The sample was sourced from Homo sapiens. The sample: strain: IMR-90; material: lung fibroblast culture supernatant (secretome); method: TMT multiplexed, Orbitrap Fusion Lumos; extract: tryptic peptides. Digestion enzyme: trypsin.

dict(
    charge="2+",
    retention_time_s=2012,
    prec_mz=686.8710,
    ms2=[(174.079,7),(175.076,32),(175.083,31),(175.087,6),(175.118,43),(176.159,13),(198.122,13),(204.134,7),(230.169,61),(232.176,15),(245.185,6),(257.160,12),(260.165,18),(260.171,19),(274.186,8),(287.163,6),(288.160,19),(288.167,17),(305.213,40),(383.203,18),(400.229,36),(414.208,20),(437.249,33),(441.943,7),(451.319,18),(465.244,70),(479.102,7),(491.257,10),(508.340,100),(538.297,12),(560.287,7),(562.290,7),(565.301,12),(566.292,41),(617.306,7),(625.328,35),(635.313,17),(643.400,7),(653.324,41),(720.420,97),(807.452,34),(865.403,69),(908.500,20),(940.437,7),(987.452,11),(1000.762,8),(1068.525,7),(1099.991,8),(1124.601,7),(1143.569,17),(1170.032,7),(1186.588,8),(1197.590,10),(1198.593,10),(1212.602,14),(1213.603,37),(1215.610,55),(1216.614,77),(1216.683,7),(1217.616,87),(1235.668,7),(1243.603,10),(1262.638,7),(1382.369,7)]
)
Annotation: y1+ +K[TMTpro] (451.319); y2+ +G (508.340); y4+ +PD (720.420); y5+ +S (807.452); y6+ +T (908.500); b1+ +[TMTpro]-C[Carbamidomethyl] (465.244); b2+ +T (566.292); b3+ +S (653.324); b5+ +PD (865.403); b3-H2O+ (635.313); a1+ (437.249); a2+ (538.297); a3+ (625.328); whole tag (305.213)
Best hit: [TMTpro]-C[Carbamidomethyl]TSPDGK[TMTpro] (98%)
Modified residues: a TMTpro tag on the N-terminus, carbamidomethylation on C1 and a TMTpro tag on K7; Explained intensity: 42%; Source protein: Integrin beta-like protein 1 (ITGBL1, O95965); Protein positions: 231-237; Species: Homo sapiens; Precursor neutral mass: 1371.727 Da